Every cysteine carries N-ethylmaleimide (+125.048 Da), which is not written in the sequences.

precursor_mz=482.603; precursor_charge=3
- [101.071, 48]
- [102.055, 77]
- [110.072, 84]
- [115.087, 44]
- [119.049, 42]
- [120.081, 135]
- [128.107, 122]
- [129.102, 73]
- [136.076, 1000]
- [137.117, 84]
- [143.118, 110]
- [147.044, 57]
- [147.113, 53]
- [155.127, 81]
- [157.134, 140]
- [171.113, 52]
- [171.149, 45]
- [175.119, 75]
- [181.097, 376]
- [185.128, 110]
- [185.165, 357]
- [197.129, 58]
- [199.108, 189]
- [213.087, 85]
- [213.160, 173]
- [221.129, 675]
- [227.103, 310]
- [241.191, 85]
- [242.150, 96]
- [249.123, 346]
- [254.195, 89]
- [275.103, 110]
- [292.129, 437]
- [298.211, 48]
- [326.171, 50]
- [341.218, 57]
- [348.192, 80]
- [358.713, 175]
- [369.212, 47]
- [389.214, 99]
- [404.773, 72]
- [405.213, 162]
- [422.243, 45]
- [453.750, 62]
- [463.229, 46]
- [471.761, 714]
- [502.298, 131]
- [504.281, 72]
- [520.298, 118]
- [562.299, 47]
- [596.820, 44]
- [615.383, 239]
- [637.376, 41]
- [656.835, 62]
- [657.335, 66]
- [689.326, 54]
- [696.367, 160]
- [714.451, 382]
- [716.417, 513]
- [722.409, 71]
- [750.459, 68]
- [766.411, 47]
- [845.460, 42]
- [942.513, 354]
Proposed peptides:
  YQLVPEPVHEVK[Label:13C(6)15N(2)]	0.99
PTMs: a heavy SILAC label on K12 | Calculated monoisotopic mass: 1444.7806 Da | Intensity explained: 44% | Bonds covered: 8 of 11 | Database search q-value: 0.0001 | Source protein: Phosphatidylinositol glycan anchor biosynthesis class T (PIG-T, Q9W3G0) | Precursor neutral mass: 1444.787 Da
Ions assigned: [(101.071, "immonium Q"), (102.055, "immonium E"), (110.072, "immonium H"), (136.076, "immonium Y"), (137.117, "y1-18"), (155.127, "y1"), (254.195, "y2"), (275.103, "b2-17"), (292.129, "b2"), (326.171, "internal-VPE"), (341.218, "internal-QLV"), (358.713, "y6(2+)"), (405.213, "b3"), (463.229, "internal-EPVH"), (471.761, "y8(2+)"), (504.281, "b4"), (520.298, "y4"), (562.299, "internal-PVHEV"), (689.326, "internal-PEPVHE"), (716.417, "y6"), (845.460, "y7"), (942.513, "y8")]

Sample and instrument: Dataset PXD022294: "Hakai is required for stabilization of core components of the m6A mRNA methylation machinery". This one is from Drosophila melanogaster. Experimental condition: strain: S2R+; material: cells; silac mix: Hakai knockdown (heavy) vs lacZ control knockdown (light), forward. The protease used was trypsin. Data were collected with HCD fragmentation on Q Exactive Plus.